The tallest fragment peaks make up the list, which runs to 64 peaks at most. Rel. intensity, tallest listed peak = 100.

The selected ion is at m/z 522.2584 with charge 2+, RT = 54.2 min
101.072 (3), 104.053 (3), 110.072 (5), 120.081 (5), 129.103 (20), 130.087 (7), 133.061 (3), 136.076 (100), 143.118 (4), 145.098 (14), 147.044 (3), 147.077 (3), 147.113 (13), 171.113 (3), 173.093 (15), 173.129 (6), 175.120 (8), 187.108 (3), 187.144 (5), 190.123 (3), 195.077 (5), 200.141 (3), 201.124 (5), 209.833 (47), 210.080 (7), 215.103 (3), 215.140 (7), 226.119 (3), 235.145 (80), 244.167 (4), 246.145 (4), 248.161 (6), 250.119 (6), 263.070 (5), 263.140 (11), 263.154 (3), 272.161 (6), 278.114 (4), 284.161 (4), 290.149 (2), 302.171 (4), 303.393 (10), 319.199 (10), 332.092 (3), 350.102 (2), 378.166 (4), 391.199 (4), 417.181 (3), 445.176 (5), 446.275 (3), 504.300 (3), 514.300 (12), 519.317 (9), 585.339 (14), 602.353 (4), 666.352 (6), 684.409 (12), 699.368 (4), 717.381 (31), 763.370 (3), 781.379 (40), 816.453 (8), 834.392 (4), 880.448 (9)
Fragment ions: y1 +K (147.113); y2 +T (248.161); y3 +A (319.199); y5 +SI (519.317); y6 +M(+15.99) (666.352); y7 +D (781.379); y8 +V (880.448); b2 +YV (263.140); b3 +D (378.166); y1-H2O (129.103); y1-NH3 (130.087); y3-NH3 (302.171); y6-CH4SO (602.353); y7-CH4SO (717.381); y7-H2O (763.370); y8-CH4SO (816.453); a2 (235.145); internal-AT-CO (145.098); internal-AT (173.093); internal-SI-CO (173.129); internal-VD-CO (187.108); internal-SI (201.124); internal-VD (215.103); internal-DM(+15.99) (263.070); internal-SIA (272.161); internal-DM(+15.99)S-H2O (332.092); internal-DM(+15.99)S (350.102); imm M (104.053); imm Y (136.076)
Shortlist:
* YVDM(+15.99)SIATK, very high
Molecular formula: C45H74N10O16S | Calculated monoisotopic mass: 1042.5005 Da | Bonds covered: 7 of 8 | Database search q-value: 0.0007 | Precursor neutral mass: 1042.502 Da | Stretches of unproven order: S5-I6

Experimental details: Taxonomy: Drosophila melanogaster. The digesting enzyme was trypsin. The experiment used HCD for fragmentation.